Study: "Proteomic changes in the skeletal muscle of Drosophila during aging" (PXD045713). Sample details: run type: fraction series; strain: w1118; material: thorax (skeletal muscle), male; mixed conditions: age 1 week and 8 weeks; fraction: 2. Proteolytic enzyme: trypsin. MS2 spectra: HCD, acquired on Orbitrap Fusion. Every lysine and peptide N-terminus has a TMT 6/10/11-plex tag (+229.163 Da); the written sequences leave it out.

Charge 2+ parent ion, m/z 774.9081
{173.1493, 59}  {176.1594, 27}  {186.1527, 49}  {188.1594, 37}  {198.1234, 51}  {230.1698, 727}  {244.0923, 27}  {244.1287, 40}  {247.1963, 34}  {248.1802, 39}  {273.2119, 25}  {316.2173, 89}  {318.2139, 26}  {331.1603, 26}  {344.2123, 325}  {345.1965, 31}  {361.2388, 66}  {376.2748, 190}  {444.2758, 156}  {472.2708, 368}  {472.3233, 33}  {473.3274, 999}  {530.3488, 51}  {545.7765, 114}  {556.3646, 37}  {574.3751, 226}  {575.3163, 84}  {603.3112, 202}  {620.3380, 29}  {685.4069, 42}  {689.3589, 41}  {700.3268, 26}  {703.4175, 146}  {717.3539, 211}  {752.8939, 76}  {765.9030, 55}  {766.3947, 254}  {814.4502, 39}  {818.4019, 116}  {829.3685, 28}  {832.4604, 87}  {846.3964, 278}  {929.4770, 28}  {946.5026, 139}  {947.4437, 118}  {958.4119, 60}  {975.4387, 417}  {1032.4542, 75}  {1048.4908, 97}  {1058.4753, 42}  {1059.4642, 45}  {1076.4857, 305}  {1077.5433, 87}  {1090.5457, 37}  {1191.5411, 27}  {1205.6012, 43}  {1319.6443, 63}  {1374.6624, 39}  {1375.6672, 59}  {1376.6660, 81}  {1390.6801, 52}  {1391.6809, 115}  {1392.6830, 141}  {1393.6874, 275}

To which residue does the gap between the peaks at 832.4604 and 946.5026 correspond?
The separation is 114.0422, consistent with asparagine (N) at residue mass 114.0429.

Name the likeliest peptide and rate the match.
#1 NQMNEETPK (99%)

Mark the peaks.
{"intact tag": 230.1698, "internal NE": 244.0923, "a1": 316.2173, "b1": 344.2123, "y1": 376.2748, "a2": 444.2758, "b2": 472.2708, "y2": 473.3274, "y3-18": 556.3646, "y3": 574.3751, "a3": 575.3163, "b3": 603.3112, "y4-18": 685.4069, "a4": 689.3589, "b4-17": 700.3268, "y4": 703.4175, "b4": 717.3539, "p-18^2": 765.9030, "p-17^2": 766.3947, "y5-18": 814.4502, "a5": 818.4019, "b5-17": 829.3685, "y5": 832.4604, "b5": 846.3964, "y6-17": 929.4770, "y6": 946.5026, "a6": 947.4437, "b6-17": 958.4119, "b6": 975.4387, "a7": 1048.4908, "b7-18": 1058.4753, "b7-17": 1059.4642, "b7": 1076.4857, "y7": 1077.5433, "y8": 1205.6012}